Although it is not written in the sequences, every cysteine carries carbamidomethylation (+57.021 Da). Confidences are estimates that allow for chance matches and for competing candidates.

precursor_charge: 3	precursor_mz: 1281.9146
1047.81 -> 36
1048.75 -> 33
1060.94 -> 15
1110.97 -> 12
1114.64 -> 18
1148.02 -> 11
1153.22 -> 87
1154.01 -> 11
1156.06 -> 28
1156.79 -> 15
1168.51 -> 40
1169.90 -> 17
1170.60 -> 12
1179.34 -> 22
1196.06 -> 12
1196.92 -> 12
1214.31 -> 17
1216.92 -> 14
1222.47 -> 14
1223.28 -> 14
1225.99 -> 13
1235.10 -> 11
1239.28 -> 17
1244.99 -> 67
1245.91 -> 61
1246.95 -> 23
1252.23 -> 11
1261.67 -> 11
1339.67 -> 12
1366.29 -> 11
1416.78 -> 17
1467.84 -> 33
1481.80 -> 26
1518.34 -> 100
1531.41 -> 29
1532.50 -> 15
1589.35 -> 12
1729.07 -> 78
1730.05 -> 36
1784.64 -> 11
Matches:
* MQEPGQIVETYTEEDPEGAMSVVSVETSDDGTTRR (confidence 0.60)
Assignments:
ion	m/z
y20(2+)	1047.81
y22(2+)	1169.90
b23-18(2+)	1252.23
y25(2+)	1366.29
y26(2+)	1416.78

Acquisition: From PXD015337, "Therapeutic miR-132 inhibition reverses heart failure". The specimen is from Rattus norvegicus. Recorded for this sample: material: neonatal rat cardiomyocytes, membrane protein fraction. Proteins were cut into peptides with trypsin. Instrument = Orbitrap Fusion Lumos. The fragment scans are low resolution (about ±0.5 m/z).